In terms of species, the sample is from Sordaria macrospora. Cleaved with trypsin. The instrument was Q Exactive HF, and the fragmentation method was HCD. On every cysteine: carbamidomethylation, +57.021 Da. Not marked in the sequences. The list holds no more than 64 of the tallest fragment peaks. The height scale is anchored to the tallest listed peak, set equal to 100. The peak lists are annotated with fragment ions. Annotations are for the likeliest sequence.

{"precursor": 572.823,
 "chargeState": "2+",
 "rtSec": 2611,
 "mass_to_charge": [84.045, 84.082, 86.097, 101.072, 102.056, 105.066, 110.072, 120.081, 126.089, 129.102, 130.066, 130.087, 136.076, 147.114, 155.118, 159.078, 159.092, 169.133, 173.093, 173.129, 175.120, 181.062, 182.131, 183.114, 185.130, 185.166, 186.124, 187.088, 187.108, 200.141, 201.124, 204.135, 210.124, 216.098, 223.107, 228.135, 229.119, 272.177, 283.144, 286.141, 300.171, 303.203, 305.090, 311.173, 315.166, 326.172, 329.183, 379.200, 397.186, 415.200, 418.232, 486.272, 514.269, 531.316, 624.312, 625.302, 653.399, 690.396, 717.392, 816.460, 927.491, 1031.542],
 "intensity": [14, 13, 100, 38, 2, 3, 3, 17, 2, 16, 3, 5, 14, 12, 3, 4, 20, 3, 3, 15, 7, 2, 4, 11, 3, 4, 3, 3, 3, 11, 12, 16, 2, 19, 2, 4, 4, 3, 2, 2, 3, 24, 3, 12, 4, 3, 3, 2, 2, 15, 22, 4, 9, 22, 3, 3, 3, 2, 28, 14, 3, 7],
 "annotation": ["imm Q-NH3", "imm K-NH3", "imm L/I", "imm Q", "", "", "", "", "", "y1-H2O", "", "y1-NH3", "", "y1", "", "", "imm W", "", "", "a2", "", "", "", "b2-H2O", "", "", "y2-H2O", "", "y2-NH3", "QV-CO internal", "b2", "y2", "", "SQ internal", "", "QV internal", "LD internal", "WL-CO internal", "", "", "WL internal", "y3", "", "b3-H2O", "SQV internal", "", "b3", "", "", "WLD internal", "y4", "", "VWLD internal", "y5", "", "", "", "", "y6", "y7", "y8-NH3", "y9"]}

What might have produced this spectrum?
ISQVWLDVGK
ID confidence: 99%

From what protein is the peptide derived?
COP9 signalosome complex subunit 4 (SMACR_00307, A0A8S9A4J9), residues 86 to 95.

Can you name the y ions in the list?
y1, y2, y3, y4, y5, y6, y7 and y9.

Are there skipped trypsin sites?
No missed cleavages.